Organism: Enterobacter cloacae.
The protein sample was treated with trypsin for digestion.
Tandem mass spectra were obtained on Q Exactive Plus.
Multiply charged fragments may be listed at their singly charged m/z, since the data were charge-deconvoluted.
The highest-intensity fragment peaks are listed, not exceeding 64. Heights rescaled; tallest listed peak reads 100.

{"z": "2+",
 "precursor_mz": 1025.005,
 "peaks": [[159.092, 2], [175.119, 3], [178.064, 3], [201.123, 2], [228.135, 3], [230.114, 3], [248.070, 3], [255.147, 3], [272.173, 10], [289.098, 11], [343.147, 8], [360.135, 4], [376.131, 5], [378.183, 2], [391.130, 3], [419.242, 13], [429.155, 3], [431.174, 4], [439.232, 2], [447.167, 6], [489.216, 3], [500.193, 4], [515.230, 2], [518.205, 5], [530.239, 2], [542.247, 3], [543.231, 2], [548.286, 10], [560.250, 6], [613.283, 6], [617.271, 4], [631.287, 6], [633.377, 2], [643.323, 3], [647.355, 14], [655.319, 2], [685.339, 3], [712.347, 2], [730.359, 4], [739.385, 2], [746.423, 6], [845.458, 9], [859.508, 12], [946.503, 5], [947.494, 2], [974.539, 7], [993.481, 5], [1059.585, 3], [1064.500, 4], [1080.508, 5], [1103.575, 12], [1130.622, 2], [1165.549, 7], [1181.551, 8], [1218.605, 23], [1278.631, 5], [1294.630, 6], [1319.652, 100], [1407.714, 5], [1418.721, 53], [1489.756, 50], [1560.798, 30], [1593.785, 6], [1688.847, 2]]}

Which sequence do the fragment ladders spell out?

For precursor m/z 1025.005 and charge 2+: neutral mass 2047.995 Da.

The y ladder begins at 19.018 (water plus a proton) and is read from the C-terminus:
y1 175.119: +156.101 = R
y2 272.173: +97.054 = P
y3 419.242: +147.069 = F
y4 548.286: +129.044 = E
y5 647.355: +99.069 = V
y6 746.423: +99.068 = V
y7 859.508: +113.085 = L/I
y8 974.539: +115.031 = D
y9 1103.575: +129.036 = E
y10 1218.605: +115.030 = D
y11 1319.652: +101.047 = T
y12 1418.721: +99.069 = V
y13 1489.756: +71.035 = A
y14 1560.798: +71.042 = A
y15 1688.847: +128.049 = Q
From the final y ion to the whole peptide (MH+): 360.16 = unidentified residues

b series, read from the N-terminus, starting from a proton (1.007):
b2 201.123: +200.116 = a gap that may be L/I + S, or T + V (this step gives no order)
b4 489.216: +288.093 = a gap that may be C(+57.02) + Q (this step gives no order)
b5 560.250: +71.034 = A
b6 631.287: +71.037 = A
b7 730.359: +99.072 = V

b 201.123 plus y 1688.847 differs from the neutral mass plus two protons by 160.04 = C(+57.02)

Sequence with mass gaps: <200.116>C[Carbamidomethyl]QAAVTDEDLVVEFPR. Any L could be I.

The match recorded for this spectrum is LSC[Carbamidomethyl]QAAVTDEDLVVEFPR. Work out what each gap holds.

200.116 = LS (calculated 200.116)
The whole peptide comes to 2047.988 Da, against 2047.995 measured.

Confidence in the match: firm
Fragment annotation: 175.119 (y1), 201.123 (b2), 248.070 (internal-SC[Carbamidomethyl]), 255.147 (y2-NH3), 272.173 (y2), 289.098 (internal-C[Carbamidomethyl]Q), 343.147 (b3-H2O), 360.135 (internal-C[Carbamidomethyl]QA), 376.131 (internal-SC[Carbamidomethyl]Q), 419.242 (y3), 431.174 (internal-C[Carbamidomethyl]QAA), 447.167 (internal-SC[Carbamidomethyl]QA), 489.216 (b4), 542.247 (b5-H2O), 543.231 (b5-NH3), 548.286 (y4), 560.250 (b5), 613.283 (b6-H2O), 631.287 (b6), 647.355 (y5), 712.347 (b7-H2O), 730.359 (b7), 746.423 (y6), 859.508 (y7), 974.539 (y8), 1103.575 (y9), 1218.605 (y10), 1319.652 (y11), 1418.721 (y12), 1489.756 (y13), 1560.798 (y14), 1688.847 (y15)